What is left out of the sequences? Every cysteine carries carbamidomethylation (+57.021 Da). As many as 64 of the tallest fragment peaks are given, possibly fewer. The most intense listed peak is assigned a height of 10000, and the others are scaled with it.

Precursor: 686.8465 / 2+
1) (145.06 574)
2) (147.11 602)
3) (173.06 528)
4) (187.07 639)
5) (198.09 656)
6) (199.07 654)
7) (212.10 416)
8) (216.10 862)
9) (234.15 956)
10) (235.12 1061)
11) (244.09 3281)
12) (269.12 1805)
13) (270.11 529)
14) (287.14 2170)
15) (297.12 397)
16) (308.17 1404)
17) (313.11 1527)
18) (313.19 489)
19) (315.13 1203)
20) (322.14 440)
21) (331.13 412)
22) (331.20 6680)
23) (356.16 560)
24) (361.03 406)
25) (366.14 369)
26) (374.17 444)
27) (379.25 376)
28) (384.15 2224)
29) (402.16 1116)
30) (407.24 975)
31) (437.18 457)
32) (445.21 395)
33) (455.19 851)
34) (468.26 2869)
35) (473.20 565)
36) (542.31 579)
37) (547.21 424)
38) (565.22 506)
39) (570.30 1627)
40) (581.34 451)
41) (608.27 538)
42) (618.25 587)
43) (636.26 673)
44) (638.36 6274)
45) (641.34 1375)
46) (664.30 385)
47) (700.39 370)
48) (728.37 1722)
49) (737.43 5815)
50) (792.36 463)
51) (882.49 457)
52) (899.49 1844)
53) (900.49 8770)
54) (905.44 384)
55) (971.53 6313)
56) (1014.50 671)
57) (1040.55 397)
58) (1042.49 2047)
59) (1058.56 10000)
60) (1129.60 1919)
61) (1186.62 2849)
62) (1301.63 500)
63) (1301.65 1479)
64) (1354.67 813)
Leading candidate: AN[Deamidated]GASAYVGIHPSK
Assignment confidence: confident
Modifications: deamidation on N2
Chemical formula: C60H93N17O20
Mass error: +0.1 ppm
Matched intensity: 82%
Stretches of unproven order: none
Assignments:
mz,ion
145.06,int. N[Deamidated]G-CO
147.11,y1
173.06,int. N[Deamidated]G
187.07,b2
216.10,a3
234.15,y2
235.12,int. HP
244.09,b3
287.14,a4
297.12,b4-H2O
308.17,int. GIH
313.19,y3-H2O
315.13,b4
322.14,int. SAY
331.13,int. N[Deamidated]GAS
331.20,y3
374.17,a5
384.15,b5-H2O
402.16,b5
407.24,int. VGIH
445.21,a6
455.19,b6-H2O
468.26,y4
473.20,b6
581.34,y5
608.27,a7
618.25,b7-H2O
636.26,b7
638.36,y6
737.43,y7
792.36,b9
882.49,y8-H2O
900.49,y8
905.44,b10
971.53,y9
1014.50,a11
1040.55,y10-H2O
1042.49,b11
1058.56,y10
1129.60,y11
1186.62,y12
1301.65,y13

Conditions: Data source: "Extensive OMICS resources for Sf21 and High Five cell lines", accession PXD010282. Organisms in this study: Spodoptera frugiperda and Trichoplusia ni. Conditions of this sample: strain: High Five; material: cells; extract: tryptic peptides, high pH reversed-phase prefractionated; method: MaxQuant Andromeda peak list, HCD FTMS. The digest was prepared with trypsin. Where isotope peaks gave a fragment's charge, it was converted to its singly charged m/z.